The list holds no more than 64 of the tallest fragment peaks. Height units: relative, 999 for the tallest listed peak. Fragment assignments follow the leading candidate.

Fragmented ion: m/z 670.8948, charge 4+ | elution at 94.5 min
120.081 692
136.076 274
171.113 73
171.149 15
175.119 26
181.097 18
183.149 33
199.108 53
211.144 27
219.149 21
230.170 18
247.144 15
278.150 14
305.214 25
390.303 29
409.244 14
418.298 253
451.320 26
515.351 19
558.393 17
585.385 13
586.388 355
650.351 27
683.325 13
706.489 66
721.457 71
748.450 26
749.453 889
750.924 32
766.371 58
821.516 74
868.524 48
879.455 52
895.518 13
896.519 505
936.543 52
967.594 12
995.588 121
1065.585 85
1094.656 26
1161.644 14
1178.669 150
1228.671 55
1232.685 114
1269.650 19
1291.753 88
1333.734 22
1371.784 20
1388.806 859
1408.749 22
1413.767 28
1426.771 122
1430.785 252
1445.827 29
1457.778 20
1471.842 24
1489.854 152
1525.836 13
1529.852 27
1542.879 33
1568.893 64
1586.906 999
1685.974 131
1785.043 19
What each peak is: {"175.119": "y1", "706.489": "y3", "821.516": "y4", "936.543": "y5", "1065.585": "y6", "1178.669": "y7", "1291.753": "y8", "1388.806": "y9", "1489.854": "y10", "1586.906": "y11", "1685.974": "y12", "1785.043": "y13", "418.298": "b1", "515.351": "b2", "586.388": "b3", "749.453": "b4", "896.519": "b5", "995.588": "b6", "1094.656": "b7", "1161.644": "y7-NH3", "1471.842": "y10-H2O", "1568.893": "y11-H2O", "390.303": "a1", "558.393": "a3", "721.457": "a4", "868.524": "a5", "967.594": "a6", "171.113": "internal-PT-CO", "181.097": "internal-PT-H2O", "183.149": "internal-PL-CO", "199.108": "internal-PT", "211.144": "internal-PL", "219.149": "internal-FV-CO", "247.144": "internal-FV", "409.244": "internal-PTPL", "683.325": "internal-PLLEDD", "120.081": "Imm-F", "136.076": "Imm-Y", "305.214": "tag ion"}
Likeliest peptide: [TMTpro]-LPAYFVVPTPLLEDDVK[TMTpro]R
P(correct): 99%
Modified residues: a TMTpro tag on the N-terminus and a TMTpro tag on K17; Theoretical neutral mass: 2679.5497 Da; Error: +0.2 ppm; Intensity explained: 86%; Cleavages seen: 16 of 17; Observed mass: 2679.550 Da; Order not shown by the fragments: V16-K17

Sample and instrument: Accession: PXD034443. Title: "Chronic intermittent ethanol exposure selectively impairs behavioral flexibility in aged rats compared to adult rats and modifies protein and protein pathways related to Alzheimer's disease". Sample origin: Rattus norvegicus. Sample conditions: material: hippocampus; time: young adult (8 weeks old at start); tmt mix: ethanol gavage and water gavage rats; fraction: 16. Proteins were digested with trypsin. Instrument: Q Exactive HF.